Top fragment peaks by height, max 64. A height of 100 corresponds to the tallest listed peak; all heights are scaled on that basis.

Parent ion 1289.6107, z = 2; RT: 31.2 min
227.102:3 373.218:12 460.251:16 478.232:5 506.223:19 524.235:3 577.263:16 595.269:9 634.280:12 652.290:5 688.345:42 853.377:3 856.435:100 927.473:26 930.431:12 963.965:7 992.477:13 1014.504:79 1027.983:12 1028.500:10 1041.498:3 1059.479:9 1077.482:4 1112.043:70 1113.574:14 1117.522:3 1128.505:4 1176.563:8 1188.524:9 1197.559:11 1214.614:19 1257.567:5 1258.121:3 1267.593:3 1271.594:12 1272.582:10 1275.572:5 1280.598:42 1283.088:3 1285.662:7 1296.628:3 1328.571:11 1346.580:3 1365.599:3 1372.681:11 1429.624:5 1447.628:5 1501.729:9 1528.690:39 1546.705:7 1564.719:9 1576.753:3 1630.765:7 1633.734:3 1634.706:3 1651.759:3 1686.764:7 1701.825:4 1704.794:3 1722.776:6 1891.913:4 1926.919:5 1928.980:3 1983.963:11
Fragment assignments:
mz,ion
373.218,y3
460.251,y4
688.345,y6
856.435,y8
927.473,y9
1014.504,y10
1113.574,y11
1214.614,y12
1285.662,y13
1372.681,y14
1501.729,y15
1630.765,y16
1701.825,y17
1926.919,y19
963.965,y19^2
1983.963,y20
992.477,y20^2
1027.983,y21^2
1112.043,y23^2
1176.563,y24^2
227.102,b2
524.235,b5
595.269,b6
652.290,b7
1077.482,b11
1564.719,b16
1651.759,b17
1722.776,b18
506.223,b5-18
577.263,b6-18
634.280,b7-18
930.431,b10-18
1059.479,b11-18
1188.524,b12-18
1275.572,b13-18
1346.580,b14-18
1447.628,b15-18
1546.705,b16-18
1633.734,b17-18
1634.706,b17-17
1704.794,b18-18
1280.598,prec-18^2
Rank 1: EPEPAAGPQAEESATVSAPAPMSPTR (prob. 0.99)
Mods: none
Calculated monoisotopic mass: 2577.2017 Da
Precursor error: +2.0 ppm
Cleavages seen: 18 of 25
Residues the ladder does not order: E1-P2, P4-A5, P8-Q9, P19-A20, P21-M22, P24-R26

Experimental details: The sample: run type: standard. Fragmentation: HCD. Source: synthetic peptides.